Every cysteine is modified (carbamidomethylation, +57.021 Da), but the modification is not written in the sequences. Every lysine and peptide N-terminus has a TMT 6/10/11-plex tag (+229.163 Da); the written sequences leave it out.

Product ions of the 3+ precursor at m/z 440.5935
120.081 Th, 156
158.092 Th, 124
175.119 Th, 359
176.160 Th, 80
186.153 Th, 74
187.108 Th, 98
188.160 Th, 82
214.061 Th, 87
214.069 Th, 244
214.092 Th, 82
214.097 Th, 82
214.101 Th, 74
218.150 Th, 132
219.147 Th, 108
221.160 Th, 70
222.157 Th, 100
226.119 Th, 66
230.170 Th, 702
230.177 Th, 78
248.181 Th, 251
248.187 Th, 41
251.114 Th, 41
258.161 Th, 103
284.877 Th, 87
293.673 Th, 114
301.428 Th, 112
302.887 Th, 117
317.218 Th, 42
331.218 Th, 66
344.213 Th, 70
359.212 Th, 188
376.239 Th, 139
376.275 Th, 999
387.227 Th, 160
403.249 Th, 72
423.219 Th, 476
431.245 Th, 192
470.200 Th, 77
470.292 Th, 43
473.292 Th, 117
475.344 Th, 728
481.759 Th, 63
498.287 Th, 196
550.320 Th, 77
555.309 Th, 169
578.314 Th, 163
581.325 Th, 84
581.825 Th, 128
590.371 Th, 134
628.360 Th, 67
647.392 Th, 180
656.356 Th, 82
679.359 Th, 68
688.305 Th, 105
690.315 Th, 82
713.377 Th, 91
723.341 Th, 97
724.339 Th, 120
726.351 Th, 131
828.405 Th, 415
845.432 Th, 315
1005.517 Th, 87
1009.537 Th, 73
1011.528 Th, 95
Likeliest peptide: ERGTGDVK (99%)
Modifications: only the fixed ones
Annotated peaks: cleaved tag = 230.170, b2^2 = 258.161, a1 = 331.218, b1 = 359.212, y1 = 376.275, b6^2 = 423.219, y2 = 475.344, b2-NH3 = 498.287, b3-NH3 = 555.309, y3 = 590.371, y4 = 647.392, b4-NH3 = 656.356, b5-NH3 = 713.377, b6-NH3 = 828.405, b6 = 845.432

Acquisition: Sampled organism(s): Mus musculus. Sample details: run type: fraction series; material: hippocampus; time: 12 months of age; extract: RIPA-insoluble fraction (8 M urea, 2% SDS); tmt mix: wild type and N40K transgenic; fraction: 28. The peptides result from digestion with trypsin. MS2 spectra: HCD, acquired on Q Exactive HF.